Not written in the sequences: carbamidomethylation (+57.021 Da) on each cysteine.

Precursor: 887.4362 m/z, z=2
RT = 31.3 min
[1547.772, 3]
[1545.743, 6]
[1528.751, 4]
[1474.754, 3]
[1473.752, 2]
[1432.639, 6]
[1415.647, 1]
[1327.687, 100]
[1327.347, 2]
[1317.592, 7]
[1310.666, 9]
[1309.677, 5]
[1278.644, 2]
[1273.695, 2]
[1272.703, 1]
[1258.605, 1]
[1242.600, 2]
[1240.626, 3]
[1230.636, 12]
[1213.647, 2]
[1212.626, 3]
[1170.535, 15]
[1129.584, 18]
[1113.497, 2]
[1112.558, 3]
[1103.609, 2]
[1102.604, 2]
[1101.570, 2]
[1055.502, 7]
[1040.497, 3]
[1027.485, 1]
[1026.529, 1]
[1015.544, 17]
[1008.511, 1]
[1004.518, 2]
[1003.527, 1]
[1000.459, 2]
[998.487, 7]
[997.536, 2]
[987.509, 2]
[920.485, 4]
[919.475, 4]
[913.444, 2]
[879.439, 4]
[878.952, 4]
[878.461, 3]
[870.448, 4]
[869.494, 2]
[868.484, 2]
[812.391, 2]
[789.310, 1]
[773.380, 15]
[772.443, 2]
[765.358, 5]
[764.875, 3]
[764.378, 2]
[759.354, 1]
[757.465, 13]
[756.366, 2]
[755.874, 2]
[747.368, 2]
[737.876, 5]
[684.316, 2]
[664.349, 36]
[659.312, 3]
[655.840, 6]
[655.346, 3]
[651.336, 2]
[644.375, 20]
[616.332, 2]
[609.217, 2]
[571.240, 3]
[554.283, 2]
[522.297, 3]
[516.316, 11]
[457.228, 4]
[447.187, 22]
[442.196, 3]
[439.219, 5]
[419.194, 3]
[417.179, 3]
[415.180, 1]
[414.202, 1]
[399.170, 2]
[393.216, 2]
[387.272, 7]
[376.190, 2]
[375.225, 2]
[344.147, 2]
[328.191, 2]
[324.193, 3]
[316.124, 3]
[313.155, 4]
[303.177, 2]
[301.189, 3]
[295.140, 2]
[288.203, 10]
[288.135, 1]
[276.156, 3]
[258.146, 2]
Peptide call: DIW(+31.99)PTNEEIQEVIR, 0.90
Modifications: dioxidation on W3; Formula: C77H120N20O28; Calculated mass: 1772.8581 Da; Backbone bonds with an ion: 10 of 13; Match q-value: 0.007; Protein match: Aconitate hydratase (acnA, Q1DCK3); Residues: 602-615; Stretches of unproven order: D1-I2, I13-R14
Peak annotations: y(2) = 288.203; y(3) = 387.272; y(4) = 516.316; y(5) = 644.375; y(6) = 757.465; y(8) = 1015.544; y(9) = 1129.584; y(10) = 1230.636; y(11) = 1327.687; y(11) 2+ = 664.349; y(12) = 1545.743; y(12) 2+ = 773.380; b(3) = 447.187; y(7)-H2O = 868.484; y(8)-H2O = 997.536; y(9)-NH3 = 1112.558; y(10)-H2O = 1212.626; y(11)-H2O = 1309.677; y(11)-NH3 = 1310.666; y(11)-H2O 2+ = 655.346; y(11)-NH3 2+ = 655.840; y(12)-H2O 2+ = 764.378; y(12)-NH3 2+ = 764.875; a(3) = 419.194; internal W(+31.99)PT-H2O = 399.170; internal W(+31.99)PT = 417.179; internal PTNE = 442.196; internal PTNEE = 571.240; internal PTNEEI = 684.316

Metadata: Source species: Myxococcus xanthus DK 1622. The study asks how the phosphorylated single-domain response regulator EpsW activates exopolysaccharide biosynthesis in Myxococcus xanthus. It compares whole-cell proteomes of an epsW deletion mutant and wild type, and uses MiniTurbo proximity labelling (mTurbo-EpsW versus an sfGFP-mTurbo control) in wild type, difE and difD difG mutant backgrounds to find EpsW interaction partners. The sample: strain: DK1622 background; material: cells. The protein sample was treated with trypsin for digestion. Peptides were fragmented with HCD and the spectra were recorded on Orbitrap Exploris 480.